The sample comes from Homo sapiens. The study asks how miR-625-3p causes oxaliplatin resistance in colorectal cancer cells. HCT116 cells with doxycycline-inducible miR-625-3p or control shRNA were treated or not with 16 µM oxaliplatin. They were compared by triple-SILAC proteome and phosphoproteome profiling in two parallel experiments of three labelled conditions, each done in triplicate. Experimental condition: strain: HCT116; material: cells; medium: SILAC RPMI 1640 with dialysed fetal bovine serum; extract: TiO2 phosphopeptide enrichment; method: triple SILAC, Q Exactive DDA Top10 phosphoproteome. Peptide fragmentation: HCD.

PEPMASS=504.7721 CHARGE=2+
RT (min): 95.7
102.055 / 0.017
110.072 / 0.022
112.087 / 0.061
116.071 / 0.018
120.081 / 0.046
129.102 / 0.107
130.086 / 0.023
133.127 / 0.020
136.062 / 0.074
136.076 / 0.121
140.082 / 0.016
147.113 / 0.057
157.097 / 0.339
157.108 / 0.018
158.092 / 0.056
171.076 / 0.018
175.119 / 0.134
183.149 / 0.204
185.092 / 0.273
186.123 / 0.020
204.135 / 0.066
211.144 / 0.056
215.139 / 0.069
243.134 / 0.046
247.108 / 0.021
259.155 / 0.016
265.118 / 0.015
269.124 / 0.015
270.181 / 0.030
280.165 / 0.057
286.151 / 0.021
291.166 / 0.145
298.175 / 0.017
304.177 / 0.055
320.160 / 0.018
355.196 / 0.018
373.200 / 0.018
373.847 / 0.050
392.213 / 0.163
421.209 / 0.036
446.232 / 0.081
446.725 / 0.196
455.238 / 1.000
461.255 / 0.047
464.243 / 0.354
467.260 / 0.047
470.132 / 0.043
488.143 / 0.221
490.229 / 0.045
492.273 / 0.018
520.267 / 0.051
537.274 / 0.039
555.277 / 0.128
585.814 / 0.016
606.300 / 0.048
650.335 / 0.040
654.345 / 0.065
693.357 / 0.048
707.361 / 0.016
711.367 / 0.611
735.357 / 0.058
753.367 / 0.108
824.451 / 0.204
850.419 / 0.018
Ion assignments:
| m/z | ion |
|---|---|
| 129.102 | y1-H2O |
| 130.086 | y1-NH3 |
| 136.076 | Y immonium |
| 147.113 | y1 |
| 157.097 | a2 |
| 183.149 | internal-PI-CO |
| 185.092 | b2 |
| 186.123 | y2-H2O |
| 204.135 | y2 |
| 211.144 | internal-PI |
| 247.108 | internal-YT-H2O |
| 265.118 | internal-YT |
| 270.181 | a3 |
| 280.165 | b3-H2O |
| 291.166 | y3 |
| 298.175 | b3 |
| 320.160 | internal-GVY |
| 355.196 | b4 |
| 392.213 | y4 |
| 421.209 | internal-GVYT |
| 461.255 | y9++ |
| 555.277 | y5 |
| 654.345 | y6 |
| 693.357 | y7-H2O |
| 711.367 | y7 |
| 824.451 | y8 |
Peptide: SPIGVYTSGK
Match confidence: very high, 99%
Mods: none | Chemical formula: C45H73N11O15 | Calculated mass: 1007.5288 Da | Error: +0.9 ppm | Intensity explained: 48% | Species: Homo sapiens | Measured neutral mass: 1007.530 Da | Residues the ladder does not order: none